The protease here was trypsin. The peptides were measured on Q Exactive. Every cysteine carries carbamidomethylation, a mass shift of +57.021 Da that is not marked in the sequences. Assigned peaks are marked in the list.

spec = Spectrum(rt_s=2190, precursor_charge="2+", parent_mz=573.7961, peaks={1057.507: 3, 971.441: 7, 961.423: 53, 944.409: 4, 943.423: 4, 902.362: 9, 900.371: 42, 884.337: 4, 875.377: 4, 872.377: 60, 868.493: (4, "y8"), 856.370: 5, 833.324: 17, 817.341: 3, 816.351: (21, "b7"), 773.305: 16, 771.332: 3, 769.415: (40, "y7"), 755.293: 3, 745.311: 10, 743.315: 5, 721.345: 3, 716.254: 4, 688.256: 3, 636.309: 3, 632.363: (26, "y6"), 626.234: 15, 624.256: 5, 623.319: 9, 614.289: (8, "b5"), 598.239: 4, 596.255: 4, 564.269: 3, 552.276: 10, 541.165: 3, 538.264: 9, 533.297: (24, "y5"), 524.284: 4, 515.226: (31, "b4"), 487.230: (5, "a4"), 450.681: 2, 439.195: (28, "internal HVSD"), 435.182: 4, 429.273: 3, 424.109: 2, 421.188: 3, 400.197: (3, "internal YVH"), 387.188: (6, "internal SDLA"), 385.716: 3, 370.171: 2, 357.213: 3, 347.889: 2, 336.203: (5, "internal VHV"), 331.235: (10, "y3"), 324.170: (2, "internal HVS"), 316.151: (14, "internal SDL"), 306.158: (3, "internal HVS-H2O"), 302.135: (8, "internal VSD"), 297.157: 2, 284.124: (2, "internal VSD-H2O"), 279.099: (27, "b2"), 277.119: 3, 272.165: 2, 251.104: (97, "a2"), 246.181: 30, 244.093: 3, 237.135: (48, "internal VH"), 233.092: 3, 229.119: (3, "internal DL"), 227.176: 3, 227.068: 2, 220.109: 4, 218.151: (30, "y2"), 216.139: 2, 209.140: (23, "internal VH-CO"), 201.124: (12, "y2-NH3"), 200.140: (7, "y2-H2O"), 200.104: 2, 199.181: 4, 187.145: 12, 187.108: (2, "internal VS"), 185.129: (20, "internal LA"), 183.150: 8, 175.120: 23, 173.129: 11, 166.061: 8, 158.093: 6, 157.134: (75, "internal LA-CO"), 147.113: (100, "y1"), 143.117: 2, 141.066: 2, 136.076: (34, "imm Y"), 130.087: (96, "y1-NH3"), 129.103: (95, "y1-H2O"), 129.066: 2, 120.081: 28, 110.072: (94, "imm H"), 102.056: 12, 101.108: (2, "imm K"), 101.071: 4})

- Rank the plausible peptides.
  {"DYVHVSDLAK": "high"}

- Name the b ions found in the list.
  b2, b4, b5 and b7.